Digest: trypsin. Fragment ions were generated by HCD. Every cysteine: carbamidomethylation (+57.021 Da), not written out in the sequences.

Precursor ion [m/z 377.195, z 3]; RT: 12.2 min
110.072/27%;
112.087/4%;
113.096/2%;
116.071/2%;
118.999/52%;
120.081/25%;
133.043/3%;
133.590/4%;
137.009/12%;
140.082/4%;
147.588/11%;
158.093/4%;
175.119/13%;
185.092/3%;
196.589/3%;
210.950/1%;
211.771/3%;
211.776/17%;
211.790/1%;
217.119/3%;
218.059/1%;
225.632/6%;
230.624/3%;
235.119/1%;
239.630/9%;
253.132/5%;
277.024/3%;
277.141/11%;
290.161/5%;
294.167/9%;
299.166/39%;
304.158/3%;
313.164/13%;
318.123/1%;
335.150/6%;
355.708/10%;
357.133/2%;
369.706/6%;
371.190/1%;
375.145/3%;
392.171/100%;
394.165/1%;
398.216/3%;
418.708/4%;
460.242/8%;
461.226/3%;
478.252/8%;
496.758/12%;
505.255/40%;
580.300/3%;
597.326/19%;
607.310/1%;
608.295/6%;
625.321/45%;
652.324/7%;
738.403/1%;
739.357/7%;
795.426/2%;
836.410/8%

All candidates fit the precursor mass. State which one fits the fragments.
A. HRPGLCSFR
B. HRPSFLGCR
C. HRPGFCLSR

Option: B; peptide: HRPSFLGCR. Number of matched b and y ions: 7 for A, 21 for B and 7 for C.

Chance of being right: 99%
Assignments: 175.119 y1 | 335.150 y2 | 392.171 y3 | 196.589 y3++ | 505.255 y4 | 253.132 y4++ | 652.324 y5 | 739.357 y6 | 836.410 y7 | 418.708 y7++ | 496.758 y8++ | 294.167 b2 | 147.588 b2++ | 478.252 b4 | 239.630 b4++ | 625.321 b5 | 313.164 b5++ | 738.403 b6 | 369.706 b6++ | 795.426 b7 | 398.216 b7++ | 158.093 y1-NH3 | 318.123 y2-NH3 | 375.145 y3-NH3 | 277.141 b2-NH3 | 460.242 b4-H2O | 461.226 b4-NH3 | 230.624 b4-H2O++ | 607.310 b5-H2O | 608.295 b5-NH3 | 304.158 b5-H2O++ | 597.326 a5 | 371.190 precursor-H2O+++ | 185.092 int. PS | 218.059 int. GC | 110.072 imm(H) | 112.087 imm(R-NH3) | 120.081 imm(F) | 133.043 imm(C(cam))